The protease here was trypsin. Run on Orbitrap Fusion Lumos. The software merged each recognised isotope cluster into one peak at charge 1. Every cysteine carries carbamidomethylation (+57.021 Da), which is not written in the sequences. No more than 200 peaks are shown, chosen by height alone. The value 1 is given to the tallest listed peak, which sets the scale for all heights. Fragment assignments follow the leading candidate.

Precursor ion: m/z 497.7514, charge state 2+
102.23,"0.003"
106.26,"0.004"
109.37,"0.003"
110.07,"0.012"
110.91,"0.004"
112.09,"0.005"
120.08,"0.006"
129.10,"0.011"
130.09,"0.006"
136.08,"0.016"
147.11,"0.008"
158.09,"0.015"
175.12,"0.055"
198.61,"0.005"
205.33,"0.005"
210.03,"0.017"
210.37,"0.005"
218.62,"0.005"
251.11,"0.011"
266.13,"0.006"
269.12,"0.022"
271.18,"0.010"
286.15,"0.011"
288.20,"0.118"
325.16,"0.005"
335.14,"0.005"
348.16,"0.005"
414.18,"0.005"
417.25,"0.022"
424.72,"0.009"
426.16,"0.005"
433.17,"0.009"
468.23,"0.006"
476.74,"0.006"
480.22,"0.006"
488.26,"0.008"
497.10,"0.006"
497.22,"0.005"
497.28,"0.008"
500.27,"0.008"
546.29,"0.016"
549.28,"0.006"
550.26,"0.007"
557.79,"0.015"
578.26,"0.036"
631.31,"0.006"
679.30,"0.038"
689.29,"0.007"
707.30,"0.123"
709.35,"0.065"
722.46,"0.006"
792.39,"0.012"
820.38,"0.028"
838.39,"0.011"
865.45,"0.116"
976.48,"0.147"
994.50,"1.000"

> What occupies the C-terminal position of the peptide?
R (arginine).

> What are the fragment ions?
175.12 = y1, 288.20 = y2, 417.25 = y3, 546.29 = y4, 709.35 = y5, 865.45 = y6, 286.15 = b2, 578.26 = b4, 707.30 = b5, 820.38 = b6, 158.09 = y1-NH3, 271.18 = y2-NH3, 424.72 = y6-NH3++, 269.12 = b2-NH3, 689.29 = b5-H2O, 550.26 = a4, 679.30 = a5, 792.39 = a6, 994.50 = precursor, 112.09 = immonium R-NH3, 136.08 = immonium Y

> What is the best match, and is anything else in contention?
ERYEELR [99%]

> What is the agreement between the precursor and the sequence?
Calculated m/z: 497.7513; error: +0.3 ppm.

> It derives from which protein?
Large ribosomal subunit protein uL16 (RpL10, O61231), residues 179 to 185.

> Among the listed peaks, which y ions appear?
y1, y2, y3, y4, y5 and y6.

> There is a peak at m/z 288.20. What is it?
The m/z 288.20 peak is y2, meaning the last 2 residues (LR), charge 1+.